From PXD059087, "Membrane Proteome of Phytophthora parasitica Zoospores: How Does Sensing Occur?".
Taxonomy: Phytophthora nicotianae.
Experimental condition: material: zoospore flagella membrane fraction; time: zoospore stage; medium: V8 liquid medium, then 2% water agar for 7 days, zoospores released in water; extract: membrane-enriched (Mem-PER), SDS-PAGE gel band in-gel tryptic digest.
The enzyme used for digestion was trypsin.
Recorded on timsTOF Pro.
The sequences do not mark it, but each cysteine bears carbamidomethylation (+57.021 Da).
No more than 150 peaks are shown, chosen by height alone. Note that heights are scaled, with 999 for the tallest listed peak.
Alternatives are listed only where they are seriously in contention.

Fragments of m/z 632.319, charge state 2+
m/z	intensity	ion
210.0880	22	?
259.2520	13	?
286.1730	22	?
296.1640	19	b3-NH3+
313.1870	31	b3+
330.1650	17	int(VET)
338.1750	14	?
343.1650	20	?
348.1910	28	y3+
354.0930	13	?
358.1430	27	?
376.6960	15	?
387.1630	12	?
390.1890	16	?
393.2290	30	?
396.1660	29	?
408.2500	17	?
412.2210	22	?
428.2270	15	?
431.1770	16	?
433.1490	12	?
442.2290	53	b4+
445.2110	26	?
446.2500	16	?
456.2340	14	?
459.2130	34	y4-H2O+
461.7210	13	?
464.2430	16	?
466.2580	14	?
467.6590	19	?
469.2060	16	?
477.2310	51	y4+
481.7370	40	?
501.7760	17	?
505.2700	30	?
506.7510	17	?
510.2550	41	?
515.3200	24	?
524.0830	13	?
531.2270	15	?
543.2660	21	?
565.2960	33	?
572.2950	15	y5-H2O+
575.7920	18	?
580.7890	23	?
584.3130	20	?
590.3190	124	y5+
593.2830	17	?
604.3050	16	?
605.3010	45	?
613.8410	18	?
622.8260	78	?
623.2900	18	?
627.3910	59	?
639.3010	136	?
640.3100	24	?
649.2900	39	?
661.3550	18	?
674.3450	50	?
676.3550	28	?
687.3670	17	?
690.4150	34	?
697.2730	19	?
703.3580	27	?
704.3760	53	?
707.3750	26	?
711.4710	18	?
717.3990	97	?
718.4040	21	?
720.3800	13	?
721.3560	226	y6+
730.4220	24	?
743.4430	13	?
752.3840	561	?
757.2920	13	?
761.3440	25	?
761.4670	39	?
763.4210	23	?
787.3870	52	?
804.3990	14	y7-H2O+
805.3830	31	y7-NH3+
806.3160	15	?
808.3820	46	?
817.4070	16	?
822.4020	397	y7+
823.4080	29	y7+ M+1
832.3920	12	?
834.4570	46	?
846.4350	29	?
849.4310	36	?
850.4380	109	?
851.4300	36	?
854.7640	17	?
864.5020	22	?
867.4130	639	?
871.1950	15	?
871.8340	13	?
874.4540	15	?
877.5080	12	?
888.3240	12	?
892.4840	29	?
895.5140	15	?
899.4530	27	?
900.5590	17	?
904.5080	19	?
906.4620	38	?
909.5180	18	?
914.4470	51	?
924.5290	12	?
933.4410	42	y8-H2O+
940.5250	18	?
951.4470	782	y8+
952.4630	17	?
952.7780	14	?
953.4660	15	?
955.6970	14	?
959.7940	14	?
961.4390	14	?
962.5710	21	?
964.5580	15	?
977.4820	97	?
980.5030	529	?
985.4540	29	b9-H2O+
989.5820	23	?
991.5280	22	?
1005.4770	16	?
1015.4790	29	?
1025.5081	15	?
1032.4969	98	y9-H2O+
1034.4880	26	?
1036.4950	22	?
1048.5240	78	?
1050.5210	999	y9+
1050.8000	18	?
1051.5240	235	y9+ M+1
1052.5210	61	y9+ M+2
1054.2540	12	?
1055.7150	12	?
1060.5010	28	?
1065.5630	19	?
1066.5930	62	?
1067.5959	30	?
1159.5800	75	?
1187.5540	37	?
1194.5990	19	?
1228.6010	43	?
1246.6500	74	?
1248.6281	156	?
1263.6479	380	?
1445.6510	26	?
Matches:
  NVVETMLESNK - 0.99
Mods: none; Chemical formula: C52H90N14O20S; Calculated monoisotopic mass: 1262.6177 Da; Matched intensity: 37%; Backbone bonds with an ion: 7 of 10; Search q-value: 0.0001; Observed mass: 1262.623 Da; Order not fixed by the main ion series: N1-V2, S9-K11